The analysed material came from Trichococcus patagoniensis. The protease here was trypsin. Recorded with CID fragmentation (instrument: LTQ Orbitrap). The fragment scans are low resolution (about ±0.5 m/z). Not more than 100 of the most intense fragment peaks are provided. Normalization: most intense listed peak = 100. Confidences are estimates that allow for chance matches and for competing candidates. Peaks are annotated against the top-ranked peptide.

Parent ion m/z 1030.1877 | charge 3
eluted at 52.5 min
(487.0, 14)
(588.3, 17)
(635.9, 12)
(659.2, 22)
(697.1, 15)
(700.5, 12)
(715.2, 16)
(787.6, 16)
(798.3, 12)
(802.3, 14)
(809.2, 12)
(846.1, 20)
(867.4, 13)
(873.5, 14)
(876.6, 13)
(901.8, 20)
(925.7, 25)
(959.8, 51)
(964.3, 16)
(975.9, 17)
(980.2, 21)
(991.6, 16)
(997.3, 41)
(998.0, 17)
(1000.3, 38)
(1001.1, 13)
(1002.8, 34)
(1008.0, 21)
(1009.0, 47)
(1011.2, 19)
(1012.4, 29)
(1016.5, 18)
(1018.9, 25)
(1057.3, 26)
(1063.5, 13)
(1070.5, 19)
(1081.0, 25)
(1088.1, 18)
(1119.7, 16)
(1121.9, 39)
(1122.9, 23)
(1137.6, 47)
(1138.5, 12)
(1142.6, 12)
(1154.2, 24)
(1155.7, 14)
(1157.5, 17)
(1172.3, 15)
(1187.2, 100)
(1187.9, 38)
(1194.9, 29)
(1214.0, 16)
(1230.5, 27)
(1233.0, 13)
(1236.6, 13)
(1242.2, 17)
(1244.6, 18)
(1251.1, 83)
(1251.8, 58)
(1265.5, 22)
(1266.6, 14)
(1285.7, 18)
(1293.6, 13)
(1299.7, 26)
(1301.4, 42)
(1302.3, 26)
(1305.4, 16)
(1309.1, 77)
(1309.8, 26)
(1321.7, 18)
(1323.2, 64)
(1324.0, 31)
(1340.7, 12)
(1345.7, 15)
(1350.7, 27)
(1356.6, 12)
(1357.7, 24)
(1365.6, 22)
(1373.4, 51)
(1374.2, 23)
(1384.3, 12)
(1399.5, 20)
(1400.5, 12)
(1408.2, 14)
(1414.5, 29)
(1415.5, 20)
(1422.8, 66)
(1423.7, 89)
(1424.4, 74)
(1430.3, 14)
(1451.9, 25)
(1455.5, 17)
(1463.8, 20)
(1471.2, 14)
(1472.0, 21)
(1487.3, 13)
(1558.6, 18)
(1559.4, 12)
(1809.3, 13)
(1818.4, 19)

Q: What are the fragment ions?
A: 659.2 = y6, 787.6 = y7 +K, 1157.5 = y10 +EQL, 635.9 = y11++ +L, 700.5 = y12++ +E, 959.8 = y17++, 1016.5 = y18++ +I, 1081.0 = y19++ +E, 1137.6 = y20++ +N, 1251.1 = y22++ +NL, 1309.1 = y23++ +D, 1373.4 = y24++ +E, 1423.7 = y25++ +T, 588.3 = b5, 1285.7 = b11, 1356.6 = b12 +A, 1558.6 = b14 +MA, 1301.4 = b23++, 1472.0 = b26++ +LQV, 798.3 = b7-NH3, 1559.4 = b14 iso1

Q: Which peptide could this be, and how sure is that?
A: NKTEDNLNEINAMAMELEQLKGDLQVK
Estimated confidence: 0.99
Competing matches: none close

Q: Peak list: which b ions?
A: b5, b11, b12, b14, b23 and b26.